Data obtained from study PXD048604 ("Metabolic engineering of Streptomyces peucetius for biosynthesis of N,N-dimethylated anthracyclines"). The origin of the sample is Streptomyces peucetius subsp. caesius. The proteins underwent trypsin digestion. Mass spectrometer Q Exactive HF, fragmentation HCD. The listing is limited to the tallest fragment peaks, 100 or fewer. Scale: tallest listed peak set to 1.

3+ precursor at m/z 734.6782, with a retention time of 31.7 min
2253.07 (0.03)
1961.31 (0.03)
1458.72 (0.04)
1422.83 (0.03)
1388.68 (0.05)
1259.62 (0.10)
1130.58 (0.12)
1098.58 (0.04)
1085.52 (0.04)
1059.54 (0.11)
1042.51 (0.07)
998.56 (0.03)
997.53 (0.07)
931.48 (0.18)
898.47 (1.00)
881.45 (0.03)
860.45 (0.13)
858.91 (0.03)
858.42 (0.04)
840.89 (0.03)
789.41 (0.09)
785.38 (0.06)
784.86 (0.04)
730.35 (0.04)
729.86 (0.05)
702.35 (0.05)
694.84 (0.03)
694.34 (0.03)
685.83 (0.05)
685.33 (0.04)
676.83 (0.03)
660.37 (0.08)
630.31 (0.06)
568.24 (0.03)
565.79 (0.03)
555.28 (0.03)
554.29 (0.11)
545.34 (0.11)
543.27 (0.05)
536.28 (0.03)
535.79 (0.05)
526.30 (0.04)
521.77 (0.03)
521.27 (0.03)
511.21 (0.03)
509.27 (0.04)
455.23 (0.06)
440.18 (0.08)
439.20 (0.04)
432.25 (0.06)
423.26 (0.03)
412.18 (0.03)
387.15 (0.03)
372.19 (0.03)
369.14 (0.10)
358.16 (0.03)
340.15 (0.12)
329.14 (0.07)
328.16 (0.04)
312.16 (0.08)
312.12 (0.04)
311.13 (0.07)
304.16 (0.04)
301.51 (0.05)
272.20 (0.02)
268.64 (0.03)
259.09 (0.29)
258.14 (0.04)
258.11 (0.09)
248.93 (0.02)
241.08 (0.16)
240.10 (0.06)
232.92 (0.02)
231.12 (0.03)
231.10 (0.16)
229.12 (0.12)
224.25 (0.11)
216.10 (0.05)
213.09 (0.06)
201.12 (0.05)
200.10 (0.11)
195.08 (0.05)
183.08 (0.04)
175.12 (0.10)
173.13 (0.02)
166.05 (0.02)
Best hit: EEVEEQAQEAQAAEDLKER
Probability: 99%
Precursor mass error: +2.0 ppm
Precursor neutral mass: 2201.013 Da
Peak labels: 175.12 [y1] | 231.10 [a2] | 241.08 [b2-H2O] | 259.09 [b2] | 304.16 [y2] | 311.13 [int. EQA-H2O] | 328.16 [int. QAQ] | 329.14 [int. EQA] | 340.15 [b3-H2O] | 358.16 [b3] | 432.25 [y3] | 521.27 [y9-H2O^2] | 521.77 [y9-NH3^2] | 545.34 [y4] | 565.79 [y10^2] | 630.31 [y11^2] | 660.37 [y5] | 685.83 [y12-NH3^2] | 694.34 [y12^2] | 729.86 [y13^2] | 785.38 [y14-NH3^2] | 789.41 [y6] | 858.42 [y15^2] | 860.45 [y7] | 931.48 [y8] | 1042.51 [y9-NH3] | 1059.54 [y9] | 1130.58 [y10] | 1259.62 [y11] | 1458.72 [y13]